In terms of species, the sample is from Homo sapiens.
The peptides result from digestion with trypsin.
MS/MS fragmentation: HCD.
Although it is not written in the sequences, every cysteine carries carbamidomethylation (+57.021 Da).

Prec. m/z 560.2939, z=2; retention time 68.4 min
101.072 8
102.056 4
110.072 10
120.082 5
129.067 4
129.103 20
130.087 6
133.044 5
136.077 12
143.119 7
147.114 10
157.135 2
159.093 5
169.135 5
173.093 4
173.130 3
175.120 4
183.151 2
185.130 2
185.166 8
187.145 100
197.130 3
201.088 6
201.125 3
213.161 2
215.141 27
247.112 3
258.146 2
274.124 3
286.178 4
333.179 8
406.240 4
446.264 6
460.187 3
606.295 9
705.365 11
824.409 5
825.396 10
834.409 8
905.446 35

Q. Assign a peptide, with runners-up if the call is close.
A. {"TLAEVCLGQ[Deamidated]K": "99%"}

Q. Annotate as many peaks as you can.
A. 102.056 imm E | 129.103 y1-H2O | 130.087 y1-NH3 | 133.044 imm C(cam) | 147.114 y1 | 157.135 LA-CO internal | 173.093 AE-CO internal | 185.130 LA internal | 187.145 a2 | 197.130 b2-H2O | 201.088 AE internal | 215.141 b2 | 258.146 y2-H2O | 274.124 CL internal | 286.178 b3 | 333.179 y3 | 446.264 y4 | 460.187 AEVC internal | 606.295 y5 | 705.365 y6 | 834.409 y7 | 905.446 y8

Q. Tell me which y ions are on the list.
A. y1, y3, y4, y5, y6, y7 and y8.

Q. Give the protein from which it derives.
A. Desmoglein-2 (DSG2, Q14126), residues 835 to 844.

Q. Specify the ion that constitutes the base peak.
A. At m/z 187.145 the ion is a2, which denotes the first 2 residues (TL), charge 1+, minus CO.